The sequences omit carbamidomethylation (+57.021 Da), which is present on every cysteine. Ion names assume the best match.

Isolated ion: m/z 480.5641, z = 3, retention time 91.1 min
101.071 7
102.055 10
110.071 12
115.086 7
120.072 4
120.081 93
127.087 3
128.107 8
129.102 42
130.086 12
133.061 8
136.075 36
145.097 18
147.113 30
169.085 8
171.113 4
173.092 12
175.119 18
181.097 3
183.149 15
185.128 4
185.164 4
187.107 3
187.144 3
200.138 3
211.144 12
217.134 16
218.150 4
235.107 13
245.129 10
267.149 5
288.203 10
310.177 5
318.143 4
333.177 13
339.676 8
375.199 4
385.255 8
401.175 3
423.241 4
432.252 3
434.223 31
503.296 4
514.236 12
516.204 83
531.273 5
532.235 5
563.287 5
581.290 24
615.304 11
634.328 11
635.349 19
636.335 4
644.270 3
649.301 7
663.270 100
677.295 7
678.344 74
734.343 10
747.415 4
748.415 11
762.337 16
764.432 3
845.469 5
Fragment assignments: 663.270: b5; 120.081: imm(F); 516.204: b4; 678.344: y6; 129.102: y1-H2O; 434.223: y4; 147.113: y1; 581.290: y5; 762.337: b6; 217.134: int(PF-CO); 333.177: y3; 130.086: y1-NH3; 245.129: int(PF); 734.343: a6; 102.055: imm(E); 339.676: y6^2; 563.287: y5-H2O; 532.235: int(PFTGE); 401.175: b3
Peptide: DREDFVPFTGEK [almost certain]
Precursor mass error: -1.7 ppm
Share of listed intensity explained: 62%
Source protein: Tropomodulin-2 (Tmod2, Q9JKK7)
Residues: 82-93
Organism: Mus musculus
Precursor neutral mass: 1438.670 Da

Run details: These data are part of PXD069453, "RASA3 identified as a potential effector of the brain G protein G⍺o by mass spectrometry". Sample from Mus musculus. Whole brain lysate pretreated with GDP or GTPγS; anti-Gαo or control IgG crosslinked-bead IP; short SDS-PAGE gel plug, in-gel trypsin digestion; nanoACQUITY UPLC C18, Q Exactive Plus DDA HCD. Experimental condition: material: whole brain lysate immunoprecipitate; treatment: anti-Gαo IP, GTPγS; dose: 100 µM nucleotide; extract: gel plug in-gel tryptic digest. Protease for the digest: trypsin. Instrument | Q Exactive Plus.